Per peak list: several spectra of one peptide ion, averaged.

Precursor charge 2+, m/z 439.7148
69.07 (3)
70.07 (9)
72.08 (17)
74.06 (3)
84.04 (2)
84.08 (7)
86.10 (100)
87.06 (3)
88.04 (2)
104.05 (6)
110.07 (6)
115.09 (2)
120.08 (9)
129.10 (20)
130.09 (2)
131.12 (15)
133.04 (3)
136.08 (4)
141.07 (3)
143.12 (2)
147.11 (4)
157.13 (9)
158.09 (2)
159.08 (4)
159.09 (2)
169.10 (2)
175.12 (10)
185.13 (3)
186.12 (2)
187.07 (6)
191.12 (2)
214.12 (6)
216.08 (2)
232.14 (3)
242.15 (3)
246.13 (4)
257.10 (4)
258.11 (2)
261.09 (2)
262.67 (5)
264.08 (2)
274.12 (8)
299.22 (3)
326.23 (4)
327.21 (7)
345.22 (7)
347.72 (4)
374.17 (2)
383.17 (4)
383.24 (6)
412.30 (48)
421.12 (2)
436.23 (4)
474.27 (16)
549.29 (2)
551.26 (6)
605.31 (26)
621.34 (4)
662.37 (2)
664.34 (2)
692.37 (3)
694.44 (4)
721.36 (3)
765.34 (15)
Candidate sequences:
  IC(+57.02)MELGR, 0.99
PTMs: carbamidomethylation on C2 | Formula: C35H63N11O11S2 | Explained intensity: 46% | Cleavages seen: 6 of 6 | From protein: ATP-dependent RNA helicase HrpA (hrpA, P43329) | Species: Escherichia coli | Residues the ladder does not order: none
Annotated peaks:
69.07 (3) [?]
70.07 (9) [?]
72.08 (17) [?]
74.06 (3) [?]
84.04 (2) [imm. E-H2O]
84.08 (7) [?]
86.10 (100) [imm. L/I]
87.06 (3) [?]
88.04 (2) [?]
104.05 (6) [imm. M]
110.07 (6) [?]
115.09 (2) [?]
120.08 (9) [?]
129.10 (20) [?]
130.09 (2) [?]
131.12 (15) [?]
133.04 (3) [imm. C(cam)]
136.08 (4) [?]
141.07 (3) [?]
143.12 (2) [?]
147.11 (4) [?]
157.13 (9) [?]
158.09 (2) [y1-NH3]
159.08 (4) [?]
159.09 (2) [?]
169.10 (2) [?]
175.12 (10) [y1]
185.13 (3) [?]
186.12 (2) [?]
187.07 (6) [?]
191.12 (2) [?]
214.12 (6) [?]
216.08 (2) [?]
232.14 (3) [y2]
242.15 (3) [?]
246.13 (4) [a2]
257.10 (4) [?]
258.11 (2) [?]
261.09 (2) [ME internal]
262.67 (5) [?]
264.08 (2) [?]
274.12 (8) [b2]
299.22 (3) [?]
326.23 (4) [?]
327.21 (7) [y3-H2O]
345.22 (7) [y3]
347.72 (4) [?]
374.17 (2) [y6-H2O++]
383.17 (4) [y6++]
383.24 (6) [?]
412.30 (48) [?]
421.12 (2) [C(+57.02)ME internal]
436.23 (4) [?]
474.27 (16) [y4]
549.29 (2) [?]
551.26 (6) [?]
605.31 (26) [y5]
621.34 (4) [?]
662.37 (2) [?]
664.34 (2) [?]
692.37 (3) [?]
694.44 (4) [?]
721.36 (3) [?]
765.34 (15) [y6]

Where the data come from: Derived from Escherichia coli. Dissociation method: HCD.